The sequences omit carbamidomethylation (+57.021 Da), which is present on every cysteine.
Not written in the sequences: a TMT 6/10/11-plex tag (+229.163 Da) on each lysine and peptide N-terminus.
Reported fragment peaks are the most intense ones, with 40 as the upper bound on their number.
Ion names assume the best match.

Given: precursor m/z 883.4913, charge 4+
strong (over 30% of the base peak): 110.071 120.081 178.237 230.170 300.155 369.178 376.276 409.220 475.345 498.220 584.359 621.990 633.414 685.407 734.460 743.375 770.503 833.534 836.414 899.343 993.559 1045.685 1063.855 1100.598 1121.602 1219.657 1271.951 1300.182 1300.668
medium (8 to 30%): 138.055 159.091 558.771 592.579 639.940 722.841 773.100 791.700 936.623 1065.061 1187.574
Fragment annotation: 376.276 is y1, 475.345 is y2, 633.414 is y4, 734.460 is y5, 833.534 is y6, 584.359 is b4, 1187.574 is b11, 1065.061 is b17 2+, 1121.602 is b18 2+, 1300.182 is b21 2+, 230.170 is cleaved tag
Proposed peptides:
  GPSLSGTDDGAQEVVKEILEDVVTSAVK [high, 90%]
Cleavages seen: 10 of 27
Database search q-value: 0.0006
From protein: SEC7 domain-containing protein (ARFGEF2, A0ABI7ZQU6)
Protein's organism: Felis catus
Observed mass: 3529.936 Da

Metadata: Species sampled: Felis catus. Sample conditions: material: kidney medulla. Digestion protease: trypsin. MS instrument: Orbitrap Fusion Lumos.